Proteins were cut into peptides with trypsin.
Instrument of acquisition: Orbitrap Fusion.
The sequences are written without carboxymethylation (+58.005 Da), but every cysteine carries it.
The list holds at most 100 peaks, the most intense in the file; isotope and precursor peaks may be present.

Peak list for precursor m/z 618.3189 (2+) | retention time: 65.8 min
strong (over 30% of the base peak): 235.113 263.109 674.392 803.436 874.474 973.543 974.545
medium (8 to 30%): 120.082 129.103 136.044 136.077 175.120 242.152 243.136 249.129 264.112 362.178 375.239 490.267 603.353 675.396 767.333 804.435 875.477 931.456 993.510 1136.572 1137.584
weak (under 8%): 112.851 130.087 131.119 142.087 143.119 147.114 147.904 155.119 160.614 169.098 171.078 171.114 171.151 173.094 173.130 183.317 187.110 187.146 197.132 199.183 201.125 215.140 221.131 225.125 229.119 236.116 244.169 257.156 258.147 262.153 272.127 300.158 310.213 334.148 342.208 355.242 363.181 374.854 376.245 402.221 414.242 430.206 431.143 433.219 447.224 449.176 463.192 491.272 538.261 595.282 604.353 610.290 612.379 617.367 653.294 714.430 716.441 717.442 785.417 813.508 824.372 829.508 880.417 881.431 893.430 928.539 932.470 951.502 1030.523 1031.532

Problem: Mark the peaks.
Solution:
175.120: y(1) +R
262.153: y(2) +S
375.239: y(3) +I
490.267: y(4) +D
603.353: y(5) +L
674.392: y(6) +A
803.436: y(7) +E
402.221: y(7) 2+
874.474: y(8) +A
973.543: y(9) +V
1136.572: y(10) +M(diox)
263.109: b(2) +VM(diox)
362.178: b(3) +V
433.219: b(4) +A
785.417: y(7)-H2O
235.113: a(2)
143.119: internal-VA-CO
171.114: internal-VA
173.130: internal-IS-CO
201.125: internal-IS
229.119: internal-LD
272.127: internal-AEA
300.158: internal-VAE
334.148: internal-M(diox)VA
342.208: internal-LDI
463.192: internal-M(diox)VAE
236.116: a(2) 13C
264.112: b(2) 13C
363.181: b(3) 13C
376.245: y(3) 13C
491.272: y(4) 13C
604.353: y(5) 13C
675.396: y(6) 13C
804.435: y(7) 13C
875.477: y(8) 13C
974.545: y(9) 13C
1137.584: y(10) 13C

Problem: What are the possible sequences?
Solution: {"VM(diox)VAEALDISR": 0.90}

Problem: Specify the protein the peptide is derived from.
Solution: Succinate--CoA ligase [GDP-forming] subunit beta, mitochondrial (SUCLG2, P53590), residues 141 to 151 (other genes whose proteins hold it: 1).

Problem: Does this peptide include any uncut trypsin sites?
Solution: Count: 0.

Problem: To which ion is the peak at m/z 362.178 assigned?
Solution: m/z 362.178 is labelled b(3), which refers to the first 3 residues (VMV), charge 1+.

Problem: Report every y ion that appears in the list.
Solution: y1, y2, y3, y4, y5, y6, y7, y8, y9 and y10.